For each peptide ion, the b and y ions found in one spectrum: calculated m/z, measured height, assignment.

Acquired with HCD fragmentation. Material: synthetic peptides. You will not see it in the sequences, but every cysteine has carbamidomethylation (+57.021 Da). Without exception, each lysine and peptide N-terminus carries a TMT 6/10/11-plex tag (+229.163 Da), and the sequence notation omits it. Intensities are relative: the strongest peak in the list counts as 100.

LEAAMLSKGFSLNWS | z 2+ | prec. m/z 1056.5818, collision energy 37
292.129 : 4 (y2)
343.254 : 67 (b1)
472.297 : 82 (b2)
543.334 : 56 (b3)
614.371 : 68 (b4)
651.896 : 28 (b8 2+)
680.407 : 26 (b9 2+)
745.412 : 63 (b5)
753.941 : 54 (b10 2+)
797.457 : 77 (b11 2+)
853.999 : 21 (b12 2+)
858.496 : 38 (b6)
911.021 : 100 (b13 2+)
945.528 : 15 (b7)
1004.061 : 11 (b14 2+)
1167.636 : 9 (y8)
1254.668 : 15 (y9)
1367.752 : 5 (y10)

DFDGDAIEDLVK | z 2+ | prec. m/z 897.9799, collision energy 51
345.197 : 86 (b1)
376.276 : 30 (y1)
475.344 : 9 (y2)
492.266 : 14 (b2)
588.428 : 6 (y3)
607.292 : 49 (b3)
664.314 : 10 (b4)
703.455 : 2 (y4)
779.341 : 100 (b5)
850.378 : 16 (b6)
963.462 : 3 (b7)
1092.505 : 1 (b8)
1207.532 : 2 (b9)

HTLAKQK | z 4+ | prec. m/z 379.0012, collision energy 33
184.118 : 11 (b1 2+)
234.642 : 12 (b2 2+)
291.184 : 3 (b3 2+)
326.703 : 1 (b4 2+)
337.223 : 3 (b5 3+)
367.229 : 31 (b1)
376.276 : 19 (y1)
431.300 : 46 (y3 2+)
466.818 : 100 (y4 2+)
468.277 : 24 (b2)
504.334 : 13 (y2)
505.332 : 8 (b5 2+)
523.360 : 18 (y5 2+)
573.884 : 3 (y6 2+)
581.361 : 2 (b3)

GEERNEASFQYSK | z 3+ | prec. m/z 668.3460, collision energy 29
351.193 : 19 (b4 2+)
376.276 : 35 (y1)
408.214 : 20 (b5 2+)
416.234 : 43 (b2)
463.308 : 94 (y2)
472.735 : 60 (b6 2+)
508.254 : 14 (b7 2+)
545.277 : 18 (b3)
551.770 : 20 (b8 2+)
625.304 : 31 (b9 2+)
626.371 : 100 (y3)
689.333 : 61 (b10 2+)
729.881 : 22 (y10 2+)
754.430 : 35 (y4)
770.865 : 13 (b11 2+)
794.402 : 40 (y11 2+)
814.381 : 6 (b12 2+)
901.498 : 16 (y5)
944.464 : 7 (b6)
988.530 : 9 (y6)
1059.567 : 14 (y7)

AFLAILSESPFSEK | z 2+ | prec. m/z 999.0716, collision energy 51
301.207 : 100 (b1)
376.276 : 12 (y1)
448.276 : 90 (b2)
505.318 : 4 (y2)
561.360 : 54 (b3)
592.350 : 5 (y3)
632.397 : 37 (b4)
739.419 : 1 (y4)
745.481 : 7 (b5)
836.472 : 2 (y5)

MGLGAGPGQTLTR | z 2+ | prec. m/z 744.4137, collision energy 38
175.119 : 98 (y1)
276.167 : 19 (y2)
361.211 : 89 (b1)
389.251 : 17 (y3)
415.230 : 2 (y8 2+)
418.232 : 93 (b2)
479.259 : 4 (y10 2+)
490.298 : 14 (y4)
531.316 : 60 (b3)
588.338 : 62 (b4)
618.357 : 4 (y5)
659.375 : 73 (b5)
675.378 : 5 (y6)
716.396 : 100 (b6)
772.431 : 23 (y7)
829.453 : 32 (y8)
870.471 : 17 (b8)
900.490 : 16 (y9)
957.511 : 52 (y10)
998.529 : 22 (b9)
1070.595 : 15 (y11)
1099.577 : 11 (b10)
1127.617 : 60 (y12)
1212.661 : 5 (b11)
1313.708 : 13 (b12)

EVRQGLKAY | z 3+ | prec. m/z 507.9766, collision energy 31
182.081 : 24 (y1)
253.118 : 17 (y2)
307.695 : 44 (b3 2+)
359.213 : 44 (b1)
371.724 : 10 (b4 2+)
400.235 : 5 (b5 2+)
454.774 : 2 (y6 2+)
456.777 : 5 (b6 2+)
458.281 : 17 (b2)
532.824 : 5 (y7 2+)
582.359 : 100 (y8 2+)
610.376 : 44 (y3)
614.382 : 7 (b3)
723.460 : 10 (y4)
780.482 : 22 (y5)
908.540 : 15 (y6)
912.546 : 5 (b6)